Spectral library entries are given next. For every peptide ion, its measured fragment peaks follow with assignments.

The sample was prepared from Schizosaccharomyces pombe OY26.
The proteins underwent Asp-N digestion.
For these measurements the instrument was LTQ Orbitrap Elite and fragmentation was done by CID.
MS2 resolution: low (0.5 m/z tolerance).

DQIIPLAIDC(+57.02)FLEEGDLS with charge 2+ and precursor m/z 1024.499
(357.3, 129) [b3]
(470.4, 315) [b4]
(649.4, 124) [y6]
(659.8, 147)
(680.6, 140) [b6]
(721.6, 130)
(736.7, 115)
(751.4, 341) [b7]
(864.7, 477) [b8]
(915.3, 105)
(931.7, 230)
(949.9, 122)
(955.5, 192)
(957.0, 117)
(959.5, 131)
(961.5, 108)
(966.6, 148)
(970.8, 102)
(971.9, 345)
(979.9, 207)
(980.7, 363)
(983.4, 168)
(986.2, 190)
(990.8, 123)
(1028.9, 102)
(1042.3, 194)
(1047.5, 142)
(1050.0, 152)
(1053.9, 112)
(1068.1, 113)
(1070.9, 156)
(1072.2, 116)
(1079.7, 284)
(1086.7, 186)
(1090.6, 130)
(1103.5, 108)
(1117.1, 134)
(1128.2, 151)
(1140.0, 187)
(1161.3, 148)
(1170.8, 145)
(1171.7, 112)
(1176.0, 100)
(1184.5, 475) [y10]
(1212.3, 221)
(1221.8, 135)
(1248.2, 99)
(1255.3, 125)
(1258.4, 135)
(1266.7, 111)
(1270.3, 195)
(1274.0, 123)
(1279.7, 226) [y11-H2O]
(1297.7, 505) [y11]
(1360.9, 147)
(1368.8, 630) [y12]
(1400.0, 300) [b12]
(1409.9, 125)
(1474.0, 138)
(1529.2, 112)
(1560.9, 301)
(1578.8, 999) [y14]
(1580.0, 166) [y14 13C]
(1658.0, 120) [b14]
Assignment confidence: 0.99